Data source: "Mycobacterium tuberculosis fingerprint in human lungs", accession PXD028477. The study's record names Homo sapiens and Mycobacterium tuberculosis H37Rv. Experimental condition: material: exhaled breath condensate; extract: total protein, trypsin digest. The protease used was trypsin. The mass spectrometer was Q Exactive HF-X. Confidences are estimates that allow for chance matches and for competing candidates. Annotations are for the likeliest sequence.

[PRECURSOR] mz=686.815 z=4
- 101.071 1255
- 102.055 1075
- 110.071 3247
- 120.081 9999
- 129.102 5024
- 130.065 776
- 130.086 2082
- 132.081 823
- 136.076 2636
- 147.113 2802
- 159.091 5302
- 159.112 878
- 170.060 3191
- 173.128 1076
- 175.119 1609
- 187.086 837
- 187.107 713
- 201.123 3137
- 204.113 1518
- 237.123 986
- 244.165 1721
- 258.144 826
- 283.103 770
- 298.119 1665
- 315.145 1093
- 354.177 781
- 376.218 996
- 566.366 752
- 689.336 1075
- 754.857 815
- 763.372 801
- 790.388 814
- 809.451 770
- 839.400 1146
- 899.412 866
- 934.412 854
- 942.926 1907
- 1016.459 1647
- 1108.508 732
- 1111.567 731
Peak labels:
mz,ion
147.11,y1 +K
376.22,y3 +TQ
790.39,y6 +NHY
1111.57,y9 +ALH
689.34,y11^2 +HE
754.86,y12^2 +M
899.41,y15^2 +CSV
942.93,y16^2 +S
1016.46,y17^2 +F
315.15,b2 +WQ
129.10,y1-H2O
130.09,y1-NH3
258.14,y2-NH3
839.40,y14-NH3^2
934.41,y16-NH3^2
298.12,b2-NH3
159.11,internal-SV-CO
187.11,internal-SV
101.07,imm Q
102.06,imm E
110.07,imm H
120.08,imm F
136.08,imm Y
159.09,imm W
Call: WQQGNVFSCSVMHEALHNHYTQK
Estimated confidence: probable
Mods: none
Calculated monoisotopic mass: 2743.2384 Da
Bond coverage: 10 of 22
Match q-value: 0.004